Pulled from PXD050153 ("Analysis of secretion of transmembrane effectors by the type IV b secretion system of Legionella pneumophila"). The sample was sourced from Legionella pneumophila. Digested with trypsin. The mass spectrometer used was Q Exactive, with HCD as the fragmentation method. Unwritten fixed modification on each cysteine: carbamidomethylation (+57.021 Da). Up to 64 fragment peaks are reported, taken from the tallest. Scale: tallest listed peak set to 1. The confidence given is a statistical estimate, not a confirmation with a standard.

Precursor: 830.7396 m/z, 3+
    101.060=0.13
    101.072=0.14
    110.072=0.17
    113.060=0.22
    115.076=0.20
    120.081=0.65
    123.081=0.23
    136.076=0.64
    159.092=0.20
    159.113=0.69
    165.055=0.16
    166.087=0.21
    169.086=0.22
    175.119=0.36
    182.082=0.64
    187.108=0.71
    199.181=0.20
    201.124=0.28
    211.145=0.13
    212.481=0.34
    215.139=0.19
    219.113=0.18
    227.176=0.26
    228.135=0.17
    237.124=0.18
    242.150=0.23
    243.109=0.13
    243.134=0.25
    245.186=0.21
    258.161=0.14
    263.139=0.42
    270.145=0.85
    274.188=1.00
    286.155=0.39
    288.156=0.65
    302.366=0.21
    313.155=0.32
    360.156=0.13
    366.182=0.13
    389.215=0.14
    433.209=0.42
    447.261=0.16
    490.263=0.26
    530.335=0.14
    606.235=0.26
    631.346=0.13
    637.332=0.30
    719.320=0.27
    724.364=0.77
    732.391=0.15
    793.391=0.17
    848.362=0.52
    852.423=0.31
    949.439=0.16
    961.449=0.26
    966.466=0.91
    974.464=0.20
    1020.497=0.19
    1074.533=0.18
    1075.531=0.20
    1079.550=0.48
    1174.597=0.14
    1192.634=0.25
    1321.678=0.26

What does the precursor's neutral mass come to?
Taking the proton mass 1.00728 off the m/z and then multiplying by 3 gives 2489.197 Da.

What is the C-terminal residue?
R = arginine.

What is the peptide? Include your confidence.
SVTYPGYCQIEIINQSFTDVR
Certainty: 99%

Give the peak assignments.
101.072 immonium Q
120.081 immonium F
136.076 immonium Y
159.113 a2
175.119 y1
187.108 b2
199.181 II-CO internal
201.124 VT internal
215.139 IE-CO internal
227.176 II internal
228.135 IN internal
237.124 y4-NH3 2+
242.150 QI internal
243.109 NQ internal
243.134 IE internal
270.145 b3-H2O
274.188 y2
288.156 b3
389.215 y3
433.209 b4-H2O
490.263 y4
606.235 PGYCQ internal
637.332 y5
719.320 PGYCQI internal
724.364 y6
852.423 y7
949.439 y8-NH3
966.466 y8
1020.497 y17 2+
1079.550 y9
1192.634 y10
1321.678 y11

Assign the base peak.
The ion y2 accounts for m/z 274.188: the last 2 residues (VR), charge 1+.

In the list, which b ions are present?
b2 and b3.

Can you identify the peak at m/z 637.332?
The peak at m/z 637.332 belongs to y5, i.e. the last 5 residues (FTDVR), charge 1+.